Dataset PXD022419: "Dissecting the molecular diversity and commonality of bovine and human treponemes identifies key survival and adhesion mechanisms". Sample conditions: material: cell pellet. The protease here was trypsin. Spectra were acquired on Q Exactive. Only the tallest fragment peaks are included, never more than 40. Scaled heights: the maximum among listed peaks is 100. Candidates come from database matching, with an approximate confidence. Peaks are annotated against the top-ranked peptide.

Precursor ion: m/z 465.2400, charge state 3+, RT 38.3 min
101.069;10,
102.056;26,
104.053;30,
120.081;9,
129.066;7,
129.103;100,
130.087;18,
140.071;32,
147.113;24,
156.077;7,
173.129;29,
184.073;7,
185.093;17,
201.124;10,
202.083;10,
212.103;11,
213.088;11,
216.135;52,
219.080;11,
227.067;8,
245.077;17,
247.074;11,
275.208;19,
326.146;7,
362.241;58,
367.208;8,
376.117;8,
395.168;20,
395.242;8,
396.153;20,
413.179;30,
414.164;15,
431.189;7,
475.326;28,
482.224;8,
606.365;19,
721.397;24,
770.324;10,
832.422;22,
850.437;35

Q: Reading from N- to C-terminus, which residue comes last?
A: Lysine, written K.

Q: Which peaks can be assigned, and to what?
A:
- 101.069: a1
- 102.056: E immonium
- 104.053: M immonium
- 129.103: y1-H2O
- 130.087: y1-NH3
- 147.113: y1
- 173.129: int SI-CO
- 184.073: int NS-H2O
- 201.124: int SI
- 202.083: int NS
- 212.103: b2-H2O
- 213.088: b2-NH3
- 216.135: int SK
- 219.080: int DM-CO
- 227.067: int ED-H2O
- 245.077: int ED
- 247.074: int DM
- 275.208: y2
- 326.146: b3-H2O
- 362.241: y3
- 376.117: int EDM
- 413.179: b4-H2O
- 414.164: b4-NH3
- 431.189: b4
- 475.326: y4
- 606.365: y5
- 721.397: y6
- 832.422: y7-H2O
- 850.437: y7

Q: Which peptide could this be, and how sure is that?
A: QTNSIEDMISKK
ID confidence: 0.99

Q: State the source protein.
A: D-ribose ABC transporter substrate-binding protein (FUT82_10675, A0AAE6M819, Treponema phagedenis), residues 74 to 85 (shared; other genes: 1).

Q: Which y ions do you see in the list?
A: y1, y2, y3, y4, y5, y6 and y7.

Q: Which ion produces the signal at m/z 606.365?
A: The peak at m/z 606.365 is assigned to y5, which represents the last 5 residues (MISKK), charge 1+.

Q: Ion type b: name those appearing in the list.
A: b4.